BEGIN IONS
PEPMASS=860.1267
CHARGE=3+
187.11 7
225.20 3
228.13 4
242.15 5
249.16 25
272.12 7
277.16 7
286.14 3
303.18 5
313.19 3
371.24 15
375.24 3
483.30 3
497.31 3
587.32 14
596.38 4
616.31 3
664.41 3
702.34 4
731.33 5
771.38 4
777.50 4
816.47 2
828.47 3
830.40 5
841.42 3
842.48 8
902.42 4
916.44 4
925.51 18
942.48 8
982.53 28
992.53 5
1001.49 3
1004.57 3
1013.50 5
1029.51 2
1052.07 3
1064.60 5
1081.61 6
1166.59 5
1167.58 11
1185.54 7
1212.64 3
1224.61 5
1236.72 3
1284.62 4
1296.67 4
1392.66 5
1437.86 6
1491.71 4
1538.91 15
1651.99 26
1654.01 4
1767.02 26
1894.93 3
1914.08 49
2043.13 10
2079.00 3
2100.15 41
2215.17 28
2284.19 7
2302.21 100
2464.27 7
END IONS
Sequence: AIGLAAVPDPVFSGAMVGPGTAIDPVR, 0.90
Modified residues: none
Theoretical neutral mass: 2577.3625 Da
Mass error: -1.6 ppm
Protein match: Glucose-specific phosphotransferase enzyme IIA component (crr, A0ABY3ZB41)
Location: 12-38
Protein's organism: Streptomyces rimosus
Observed mass: 2577.358 Da
Fragment matches: y10 982.53, y9 925.51, y3 371.24, y11 1081.61, b3 242.15, b7 596.38, y8 828.47, b6 497.31, b11 1004.57, y12 1212.64

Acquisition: Organism of origin: Streptomyces rimosus subsp. rimosus. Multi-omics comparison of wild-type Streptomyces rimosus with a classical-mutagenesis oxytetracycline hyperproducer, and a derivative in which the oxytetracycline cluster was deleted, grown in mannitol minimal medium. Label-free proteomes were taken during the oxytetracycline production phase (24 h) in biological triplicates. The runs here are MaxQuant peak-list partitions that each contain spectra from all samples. Sample conditions: material: cells. enzyme=trypsin. What were the spectra measured on? Q Exactive HF. Peaks come from MaxQuant's processed lists, in which most multiply charged fragments are given as 1+.